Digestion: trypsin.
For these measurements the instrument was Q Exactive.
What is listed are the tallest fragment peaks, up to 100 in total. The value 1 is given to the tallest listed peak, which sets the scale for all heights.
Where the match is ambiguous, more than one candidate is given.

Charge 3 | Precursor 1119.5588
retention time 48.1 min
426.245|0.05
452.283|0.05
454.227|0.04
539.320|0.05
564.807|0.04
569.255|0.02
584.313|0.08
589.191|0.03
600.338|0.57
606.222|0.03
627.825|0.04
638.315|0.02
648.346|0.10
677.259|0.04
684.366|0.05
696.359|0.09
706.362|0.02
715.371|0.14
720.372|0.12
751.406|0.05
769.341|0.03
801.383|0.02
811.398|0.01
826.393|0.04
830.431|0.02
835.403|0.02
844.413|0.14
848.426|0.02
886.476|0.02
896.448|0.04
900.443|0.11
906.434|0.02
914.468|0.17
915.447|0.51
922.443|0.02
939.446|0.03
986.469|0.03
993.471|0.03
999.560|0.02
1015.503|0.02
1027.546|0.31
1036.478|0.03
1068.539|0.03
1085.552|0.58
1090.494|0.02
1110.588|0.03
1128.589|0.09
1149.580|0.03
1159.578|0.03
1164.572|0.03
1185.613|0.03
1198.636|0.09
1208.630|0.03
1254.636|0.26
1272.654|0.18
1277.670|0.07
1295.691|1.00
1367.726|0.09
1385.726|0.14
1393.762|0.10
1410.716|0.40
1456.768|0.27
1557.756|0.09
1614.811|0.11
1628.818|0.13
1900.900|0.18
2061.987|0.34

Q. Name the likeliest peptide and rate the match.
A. LPGLASPDYLTGSLAGDNGFDPLGLAEDPENLK
ID confidence: 0.99

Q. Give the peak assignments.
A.
  600.34 y5
  715.37 y6
  844.41 y7
  915.45 y8
  1085.55 y10
  1198.64 y11
  1295.69 y12
  648.35 y12^2
  1410.72 y13
  1614.81 y15
  922.44 y17^2
  1900.90 y18
  986.47 y19^2
  452.28 b5
  539.32 b6
  751.41 b8
  914.47 b9
  1027.55 b10
  1128.59 b11
  1185.61 b12
  1272.65 b13
  1385.73 b14
  1456.77 b15
  1628.82 b17
  2061.99 b21
  826.39 y7-18
  1068.54 y10-17
  1277.67 y12-18
  896.45 b9-18
  1110.59 b11-18
  1254.64 b13-18
  1367.73 b14-18
  886.48 a9
  999.56 a10

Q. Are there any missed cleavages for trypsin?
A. Missed sites: 0.

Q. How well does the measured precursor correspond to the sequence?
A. Computed m/z 1119.5559, giving +2.6 ppm error.

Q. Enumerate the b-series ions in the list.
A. b5, b6, b8, b9, b10, b11, b12, b13, b14, b15, b17 and b21.